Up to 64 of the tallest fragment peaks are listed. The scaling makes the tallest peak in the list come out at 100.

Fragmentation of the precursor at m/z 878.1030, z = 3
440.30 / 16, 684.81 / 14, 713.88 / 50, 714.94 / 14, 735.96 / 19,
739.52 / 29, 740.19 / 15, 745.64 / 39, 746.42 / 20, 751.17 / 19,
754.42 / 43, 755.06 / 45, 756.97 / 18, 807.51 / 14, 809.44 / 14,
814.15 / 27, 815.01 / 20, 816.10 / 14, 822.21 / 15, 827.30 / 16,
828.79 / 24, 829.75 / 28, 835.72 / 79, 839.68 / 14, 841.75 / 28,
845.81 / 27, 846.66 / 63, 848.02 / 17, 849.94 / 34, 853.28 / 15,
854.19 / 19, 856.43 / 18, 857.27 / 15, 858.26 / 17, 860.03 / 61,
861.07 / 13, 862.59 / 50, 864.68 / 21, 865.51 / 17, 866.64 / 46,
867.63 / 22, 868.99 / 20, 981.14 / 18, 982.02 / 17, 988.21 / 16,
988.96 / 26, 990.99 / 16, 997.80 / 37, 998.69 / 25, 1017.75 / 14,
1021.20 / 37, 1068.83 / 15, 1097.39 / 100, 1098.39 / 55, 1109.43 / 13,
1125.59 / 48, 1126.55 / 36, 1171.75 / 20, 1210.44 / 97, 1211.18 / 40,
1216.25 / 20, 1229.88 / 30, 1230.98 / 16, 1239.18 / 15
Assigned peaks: 754.42 is y16(2+), 997.80 is y22(2+), 1068.83 is y24(2+), 1210.44 is y27(2+), 1125.59 is b13, 1229.88 is b28(2+), 440.30 is y4 or b4, 807.51 is b19-18(2+) or y27(3+), 1097.39 is y25(2+) or b25(2+), 1126.55 is b13+i
Top candidate: GRPEGAAPSSGSAPPPASGGGGAYRPPAR
Match probability: 90%
Competing matches: none in contention
Modifications: none
Formula: C111H174N38O37
Cleavages seen: 5 of 28
Organism: Chlamydomonas reinhardtii

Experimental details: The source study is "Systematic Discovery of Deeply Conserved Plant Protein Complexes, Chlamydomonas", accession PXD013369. The sample was sourced from Chlamydomonas reinhardtii. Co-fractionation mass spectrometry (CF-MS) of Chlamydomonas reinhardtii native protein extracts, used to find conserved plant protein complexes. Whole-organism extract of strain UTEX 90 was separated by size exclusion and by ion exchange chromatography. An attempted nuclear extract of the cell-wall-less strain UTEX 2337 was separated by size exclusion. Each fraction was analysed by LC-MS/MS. Enzyme: trypsin. The fragment scans are low resolution (about ±0.5 m/z).